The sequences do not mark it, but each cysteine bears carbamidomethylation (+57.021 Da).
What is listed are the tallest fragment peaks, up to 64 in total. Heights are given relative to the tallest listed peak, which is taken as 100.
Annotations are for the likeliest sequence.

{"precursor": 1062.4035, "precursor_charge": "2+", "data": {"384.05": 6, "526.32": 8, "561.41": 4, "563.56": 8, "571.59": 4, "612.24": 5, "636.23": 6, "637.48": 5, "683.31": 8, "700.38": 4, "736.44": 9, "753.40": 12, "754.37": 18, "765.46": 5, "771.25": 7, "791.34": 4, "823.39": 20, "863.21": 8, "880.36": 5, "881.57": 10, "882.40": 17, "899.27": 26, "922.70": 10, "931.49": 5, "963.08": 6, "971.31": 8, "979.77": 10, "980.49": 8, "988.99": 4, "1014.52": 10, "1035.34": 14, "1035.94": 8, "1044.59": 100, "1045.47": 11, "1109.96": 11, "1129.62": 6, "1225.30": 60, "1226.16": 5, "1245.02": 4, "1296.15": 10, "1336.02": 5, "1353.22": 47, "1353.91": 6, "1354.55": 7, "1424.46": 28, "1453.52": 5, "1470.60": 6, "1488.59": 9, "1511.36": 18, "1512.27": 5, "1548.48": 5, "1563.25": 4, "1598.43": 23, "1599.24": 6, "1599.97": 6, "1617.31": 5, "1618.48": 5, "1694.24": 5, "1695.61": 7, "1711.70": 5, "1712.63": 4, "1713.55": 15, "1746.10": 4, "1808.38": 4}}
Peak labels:
636.23,y5
880.36,y7 +DE
1109.96,y9 +DD
1225.30,y10 +D
1296.15,y11 +A
1353.22,y12 +G
1424.46,y13 +A
1511.36,y14 +S
1598.43,y15 +S
526.32,b5
700.38,b7 +SS
771.25,b8 +A
899.27,b10 +GA
1014.52,b11 +D
1129.62,b12 +D
1488.59,b15 +DDE
863.21,y7-NH3
1808.38,y17-NH3
683.31,b7-NH3
753.40,b8-H2O
754.37,b8-NH3
882.40,b10-NH3
1470.60,b15-H2O
384.05,a4
1226.16,y10 13C
1512.27,y14 13C
1599.24,y15 13C
Peptide call: LNALNSSAGADDDDEEEDDE
Assignment confidence: 99%
Formula: C81H122N22O45
Share of listed intensity explained: 52%
Cleavages seen: 10 of 19
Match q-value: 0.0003

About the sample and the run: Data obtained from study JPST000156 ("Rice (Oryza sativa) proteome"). The sample was obtained from Oryza sativa. Sample details: material: undifferentiated cultured cells; extract: tryptic digest. The peptides result from digestion with trypsin. Data were collected on LTQ Orbitrap. Fragments were measured at unit resolution, so match them within 0.5 m/z.